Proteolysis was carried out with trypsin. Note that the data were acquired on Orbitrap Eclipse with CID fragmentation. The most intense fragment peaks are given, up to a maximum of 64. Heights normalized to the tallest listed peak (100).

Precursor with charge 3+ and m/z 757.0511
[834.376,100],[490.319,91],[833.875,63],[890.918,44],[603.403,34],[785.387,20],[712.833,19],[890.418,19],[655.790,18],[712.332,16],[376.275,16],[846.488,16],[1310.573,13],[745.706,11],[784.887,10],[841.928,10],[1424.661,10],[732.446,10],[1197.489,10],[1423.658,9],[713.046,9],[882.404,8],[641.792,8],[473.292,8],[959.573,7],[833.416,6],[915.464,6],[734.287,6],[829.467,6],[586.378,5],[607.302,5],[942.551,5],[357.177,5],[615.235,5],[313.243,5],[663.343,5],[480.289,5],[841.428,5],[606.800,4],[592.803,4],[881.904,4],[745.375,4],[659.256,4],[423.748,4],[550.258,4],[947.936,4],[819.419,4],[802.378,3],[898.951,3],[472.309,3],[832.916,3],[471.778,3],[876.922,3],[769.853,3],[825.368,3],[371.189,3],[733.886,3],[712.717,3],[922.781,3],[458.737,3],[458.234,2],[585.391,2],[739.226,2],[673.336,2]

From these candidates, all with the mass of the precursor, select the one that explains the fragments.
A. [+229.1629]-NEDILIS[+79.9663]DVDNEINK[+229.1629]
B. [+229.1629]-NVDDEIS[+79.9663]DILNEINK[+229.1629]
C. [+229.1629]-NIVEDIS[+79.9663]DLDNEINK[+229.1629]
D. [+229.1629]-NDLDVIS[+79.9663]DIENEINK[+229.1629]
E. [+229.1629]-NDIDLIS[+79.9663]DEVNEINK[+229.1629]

The answer is B.

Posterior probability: 0.99
Peak labels: y2 (490.319) | y3 (603.403) | y1 (376.275) | y5 (846.488) | b9 (1310.573) | b10 M+1 (1424.661) | y4 (732.446) | b8 (1197.489) | b10 (1423.658) | y2-NH3 (473.292) | y6 (959.573) | b6 (915.464) | y5-NH3 (829.467) | y3-NH3 (586.378) | y6-NH3 (942.551) | internal-LNE (357.177) | y6^2 (480.289) | y5^2 (423.748) | b5 (802.378) | y2-H2O (472.309) | y6-NH3^2 (471.778) | y3-H2O (585.391) | b4 (673.336)